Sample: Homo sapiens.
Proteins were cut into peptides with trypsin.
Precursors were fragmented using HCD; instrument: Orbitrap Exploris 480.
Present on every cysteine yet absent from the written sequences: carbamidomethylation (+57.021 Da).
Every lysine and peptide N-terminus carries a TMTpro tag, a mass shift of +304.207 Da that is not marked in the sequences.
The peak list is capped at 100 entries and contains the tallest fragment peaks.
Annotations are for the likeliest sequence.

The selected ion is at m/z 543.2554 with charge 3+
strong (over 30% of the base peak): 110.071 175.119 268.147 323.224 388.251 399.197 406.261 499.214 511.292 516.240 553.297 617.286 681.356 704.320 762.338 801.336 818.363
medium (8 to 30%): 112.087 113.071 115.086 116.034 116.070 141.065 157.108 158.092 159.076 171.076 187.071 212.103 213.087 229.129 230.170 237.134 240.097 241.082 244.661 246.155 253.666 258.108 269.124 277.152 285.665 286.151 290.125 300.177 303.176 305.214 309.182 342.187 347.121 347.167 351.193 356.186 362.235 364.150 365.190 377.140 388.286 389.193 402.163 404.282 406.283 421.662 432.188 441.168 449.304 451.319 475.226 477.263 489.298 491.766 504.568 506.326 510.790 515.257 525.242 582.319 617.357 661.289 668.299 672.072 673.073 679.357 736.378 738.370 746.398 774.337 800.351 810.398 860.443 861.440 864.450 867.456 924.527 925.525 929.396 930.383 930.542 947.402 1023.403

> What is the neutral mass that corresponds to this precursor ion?
Using (m/z − 1.00728) × 3, the mass is 1626.744 Da.

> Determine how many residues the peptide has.
Number of residues: 11.

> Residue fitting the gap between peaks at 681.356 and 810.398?
Spacing 129.042 -> glutamate (E), residue mass 129.043.

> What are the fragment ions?
406.261 b_1, 553.297 b_2, 516.240 y_4, 818.363 y_7, 704.320 y_6, 499.214 y_4-NH3, 617.286 y_5, 801.336 y_7-NH3, 681.356 b_3, 112.087 imm R-NH3, 305.214 intact tag, 489.298 b_2-CH4SO, 930.383 y_8-NH3, 947.402 y_8, 929.396 y_8-H2O, 617.357 b_3-CH4SO, 800.351 y_7-H2O, 746.398 b_4-CH4SO, 861.440 b_5-CH4SO iso1, 116.034 y_1-H2O, 860.443 b_5-CH4SO, 402.163 y_3-NH3, 810.398 b_4

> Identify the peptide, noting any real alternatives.
- TM(ox)QENSTPRED (confidence 0.99)

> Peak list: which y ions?
y4, y5, y6, y7 and y8.

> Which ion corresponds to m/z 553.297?
The peak at m/z 553.297 is assigned to b_2, which represents the first 2 residues (TM), charge 1+.